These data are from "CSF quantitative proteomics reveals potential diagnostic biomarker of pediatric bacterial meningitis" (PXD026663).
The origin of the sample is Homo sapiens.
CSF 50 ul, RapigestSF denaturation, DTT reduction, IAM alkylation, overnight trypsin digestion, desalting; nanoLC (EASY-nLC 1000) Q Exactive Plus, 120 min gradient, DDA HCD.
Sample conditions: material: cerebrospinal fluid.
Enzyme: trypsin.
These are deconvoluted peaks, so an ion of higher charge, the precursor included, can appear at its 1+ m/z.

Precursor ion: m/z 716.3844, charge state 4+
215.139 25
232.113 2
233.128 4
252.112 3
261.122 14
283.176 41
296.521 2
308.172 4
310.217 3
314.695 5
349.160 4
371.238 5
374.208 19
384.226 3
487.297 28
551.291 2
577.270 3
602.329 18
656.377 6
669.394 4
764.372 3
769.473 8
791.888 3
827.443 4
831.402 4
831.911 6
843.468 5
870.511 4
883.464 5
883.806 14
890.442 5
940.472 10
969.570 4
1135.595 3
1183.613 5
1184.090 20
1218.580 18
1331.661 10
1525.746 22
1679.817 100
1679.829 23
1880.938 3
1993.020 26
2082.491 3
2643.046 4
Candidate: ITPGKPYILTVPGH(cam)LDEMQLDIQAR (fairly high, 90%)
Molecular formula: C128H208N34O38S | Error: -0.9 ppm | Intensity explained: 80% | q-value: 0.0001 | Neutral mass: 2861.508 Da | Order not fixed by the main ion series: I1-T2, P3-K5, P6-I8, T10-V11, D16-M18, Q19-L20, I22-R25
Ion assignments:
mz,ion
487.297,y4
602.329,y5 +D
843.468,y7 +QL
1218.580,y10 +DEM
1331.661,y11 +L
1525.746,y12 +H(cam)
791.888,y13 2+ +G
1679.817,y14 +P
940.472,y16 2+ +TV
1993.020,y17 +L
1183.613,y20 2+ +PYI
883.464,y23 3+ +PGK
215.139,b2 +IT
870.511,b8
669.394,b13 2+
831.402,y14-H2O 2+
233.128,internal PY-CO
261.122,internal PY
283.176,internal PGK
308.172,internal H(cam)L
349.160,internal PGH(cam)
374.208,internal PYI
384.226,internal TPGK
577.270,internal PGH(cam)LD
656.377,internal PGKPYI
831.911,y14-H2O 2+ isotope
883.806,y23 3+ isotope